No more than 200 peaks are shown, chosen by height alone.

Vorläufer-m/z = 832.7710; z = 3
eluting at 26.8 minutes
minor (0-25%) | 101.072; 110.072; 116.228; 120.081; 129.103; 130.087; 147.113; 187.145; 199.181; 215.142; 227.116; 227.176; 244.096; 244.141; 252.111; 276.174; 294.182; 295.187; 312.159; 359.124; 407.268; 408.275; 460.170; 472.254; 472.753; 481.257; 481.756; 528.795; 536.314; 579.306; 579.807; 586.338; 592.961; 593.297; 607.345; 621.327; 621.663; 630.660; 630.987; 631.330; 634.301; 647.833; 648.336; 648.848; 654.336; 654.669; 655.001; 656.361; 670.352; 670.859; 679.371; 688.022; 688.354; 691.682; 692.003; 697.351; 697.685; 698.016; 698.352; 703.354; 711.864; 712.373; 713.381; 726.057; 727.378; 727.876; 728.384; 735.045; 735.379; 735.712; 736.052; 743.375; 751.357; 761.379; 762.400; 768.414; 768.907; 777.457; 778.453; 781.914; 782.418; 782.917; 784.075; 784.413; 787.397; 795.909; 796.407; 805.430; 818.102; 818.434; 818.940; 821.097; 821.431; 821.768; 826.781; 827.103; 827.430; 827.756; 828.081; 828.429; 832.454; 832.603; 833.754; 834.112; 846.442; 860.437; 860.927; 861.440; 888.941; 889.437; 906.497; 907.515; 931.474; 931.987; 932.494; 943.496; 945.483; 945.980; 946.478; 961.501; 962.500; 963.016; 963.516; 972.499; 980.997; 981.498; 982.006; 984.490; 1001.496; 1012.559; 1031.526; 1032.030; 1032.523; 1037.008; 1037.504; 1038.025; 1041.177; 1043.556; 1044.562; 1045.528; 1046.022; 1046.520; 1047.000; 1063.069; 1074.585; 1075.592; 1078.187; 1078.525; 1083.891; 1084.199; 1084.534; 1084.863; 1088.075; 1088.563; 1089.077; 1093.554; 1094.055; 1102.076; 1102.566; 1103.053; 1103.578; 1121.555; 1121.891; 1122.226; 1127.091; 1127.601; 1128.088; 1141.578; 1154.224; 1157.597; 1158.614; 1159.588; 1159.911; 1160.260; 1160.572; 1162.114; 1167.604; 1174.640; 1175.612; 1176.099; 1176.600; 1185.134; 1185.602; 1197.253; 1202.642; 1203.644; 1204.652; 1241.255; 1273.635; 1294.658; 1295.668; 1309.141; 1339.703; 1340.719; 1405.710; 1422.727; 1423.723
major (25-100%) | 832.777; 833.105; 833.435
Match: SR[+14.0157]E[+14.0157]TVSTATLQHNHEGLAELFK
Confidence: low, 50%
Precursor neutral mass: 2495.291 Da
Ion assignments: y1 = 147.113, y2 = 294.182, y3 = 407.268, y4 = 536.314, y5 = 607.345, y7 = 777.457, y8 = 906.497, y9 = 1043.556, y10 = 1157.597, y10++ = 579.306, y11 = 1294.658, y11++ = 647.833, y12 = 1422.727, y12++ = 711.864, y13++ = 768.414, b9 = 961.501, b9++ = 481.257, b10 = 1074.585, b11 = 1202.642, b12 = 1339.703, b12++ = 670.352, b13++ = 727.378, b14++ = 795.909, b16++ = 888.941, b17++ = 945.483, b18++ = 980.997, b19++ = 1045.528, b20++ = 1102.076, b21++ = 1175.612, y1-H2O = 129.103, y1-NH3 = 130.087, y2-H2O = 276.174, y12-NH3 = 1405.710, y12-NH3++ = 703.354, b9-H2O = 943.496, b9-H2O++ = 472.254, b10-H2O++ = 528.795, b11-NH3 = 1185.602, b14-NH3++ = 787.397, b18-NH3++ = 972.499, b19-NH3++ = 1037.008, b20-NH3++ = 1093.554, p-H2O+++ = 826.781, p-NH3+++ = 827.103, int TL-CO = 187.145, int TL = 215.142, int HN = 252.111, imm Q = 101.072, imm H = 110.072, imm F = 120.081, y2 isotope = 295.187, y3 isotope = 408.275, b9-H2O++ isotope = 472.753, b9++ isotope = 481.756, y10++ isotope = 579.807, y11++ isotope = 648.336, b12++ isotope = 670.859, b13++ isotope = 727.876, b13++ 2nd isotope = 728.384, b14++ isotope = 796.407, p-NH3+++ isotope = 827.430, b16++ isotope = 889.437, b17++ isotope = 945.980, b17++ 2nd isotope = 946.478, b9 isotope = 962.500, b18++ isotope = 981.498, b18++ 2nd isotope = 982.006, b19-NH3++ isotope = 1037.504, y9 isotope = 1044.562, b19++ isotope = 1046.022, b19++ 2nd isotope = 1046.520, b10 isotope = 1075.592, b20-NH3++ isotope = 1094.055, b11 isotope = 1203.644, b11 2nd isotope = 1204.652, y11 isotope = 1295.668, y12 isotope = 1423.723

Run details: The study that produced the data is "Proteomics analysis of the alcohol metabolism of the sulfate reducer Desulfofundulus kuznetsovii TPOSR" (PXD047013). The sample originates from Desulfofundulus sp. TPOSR. Sample details: strain: TPOSR (DSM 110707); genome: GCF_011393055.1; material: cells; treatment: lactate (20 mM) as electron donor; time: mid-exponential phase. Protease for the digest: trypsin. Instrument: Orbitrap Exploris 480 (fragmentation by HCD).